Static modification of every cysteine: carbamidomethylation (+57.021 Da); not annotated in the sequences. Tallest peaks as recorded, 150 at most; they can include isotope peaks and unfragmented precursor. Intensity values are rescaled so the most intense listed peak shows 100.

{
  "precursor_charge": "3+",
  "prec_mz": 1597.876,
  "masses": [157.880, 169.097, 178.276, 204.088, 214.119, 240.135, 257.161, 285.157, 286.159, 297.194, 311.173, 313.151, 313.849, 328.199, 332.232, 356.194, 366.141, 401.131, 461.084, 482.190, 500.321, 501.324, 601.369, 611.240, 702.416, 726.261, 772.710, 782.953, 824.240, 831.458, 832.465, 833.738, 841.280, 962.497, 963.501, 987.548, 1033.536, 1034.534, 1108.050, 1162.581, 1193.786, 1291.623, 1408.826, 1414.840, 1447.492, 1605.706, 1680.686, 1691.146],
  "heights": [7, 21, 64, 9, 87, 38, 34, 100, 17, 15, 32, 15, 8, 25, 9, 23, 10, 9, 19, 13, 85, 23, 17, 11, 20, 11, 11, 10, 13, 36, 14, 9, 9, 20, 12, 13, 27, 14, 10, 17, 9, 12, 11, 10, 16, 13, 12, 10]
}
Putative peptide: no reliable match
Measured neutral mass: 4790.606 Da

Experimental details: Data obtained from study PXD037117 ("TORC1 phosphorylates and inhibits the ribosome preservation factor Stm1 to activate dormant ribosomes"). The study's record names Saccharomyces cerevisiae and Homo sapiens. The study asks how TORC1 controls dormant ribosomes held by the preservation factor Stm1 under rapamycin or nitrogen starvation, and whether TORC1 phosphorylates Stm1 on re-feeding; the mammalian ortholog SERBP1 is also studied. Experimental condition: extract: phosphopeptides (Fe(III)-IMAC enrichment). Recorded on Orbitrap Fusion Lumos.